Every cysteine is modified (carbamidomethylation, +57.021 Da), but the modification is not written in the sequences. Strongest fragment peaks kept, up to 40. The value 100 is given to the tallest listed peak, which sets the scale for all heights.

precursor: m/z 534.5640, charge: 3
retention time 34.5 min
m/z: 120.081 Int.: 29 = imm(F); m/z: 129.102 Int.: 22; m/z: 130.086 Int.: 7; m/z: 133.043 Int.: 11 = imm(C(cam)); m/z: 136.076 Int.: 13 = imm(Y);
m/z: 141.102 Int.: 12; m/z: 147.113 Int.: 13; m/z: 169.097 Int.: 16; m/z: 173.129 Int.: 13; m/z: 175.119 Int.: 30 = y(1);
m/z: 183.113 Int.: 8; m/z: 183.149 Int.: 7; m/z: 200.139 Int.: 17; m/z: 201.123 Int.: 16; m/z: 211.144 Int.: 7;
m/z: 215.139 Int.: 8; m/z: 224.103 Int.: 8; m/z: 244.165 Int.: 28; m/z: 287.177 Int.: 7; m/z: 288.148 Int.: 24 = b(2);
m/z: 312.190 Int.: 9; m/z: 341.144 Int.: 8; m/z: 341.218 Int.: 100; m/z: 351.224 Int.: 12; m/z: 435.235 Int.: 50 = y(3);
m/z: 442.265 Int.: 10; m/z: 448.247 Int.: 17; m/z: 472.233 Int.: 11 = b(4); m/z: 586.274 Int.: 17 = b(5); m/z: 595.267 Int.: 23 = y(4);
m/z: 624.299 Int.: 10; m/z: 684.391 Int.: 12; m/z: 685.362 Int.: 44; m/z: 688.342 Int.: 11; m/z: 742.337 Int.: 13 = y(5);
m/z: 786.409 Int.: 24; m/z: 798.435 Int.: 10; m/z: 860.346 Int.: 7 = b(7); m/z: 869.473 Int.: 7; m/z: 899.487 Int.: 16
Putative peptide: RMPSNCNFCPYR
Confidence in the match: very high, 99%
Alternative assignments: nothing close
Elemental formula: C66H100N22O19S3 | Monoisotopic mass: 1600.6697 Da | Mass error: +0.3 ppm | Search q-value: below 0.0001 | From protein: VWFA domain-containing protein (DPMN_143807, A0A9D4JKC9) | Species: Dreissena polymorpha | Measured neutral mass: 1600.670 Da

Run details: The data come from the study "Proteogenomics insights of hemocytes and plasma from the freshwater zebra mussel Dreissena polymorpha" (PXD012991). Taxonomy: Dreissena polymorpha. The protease here was trypsin. The measurements were made on Q Exactive.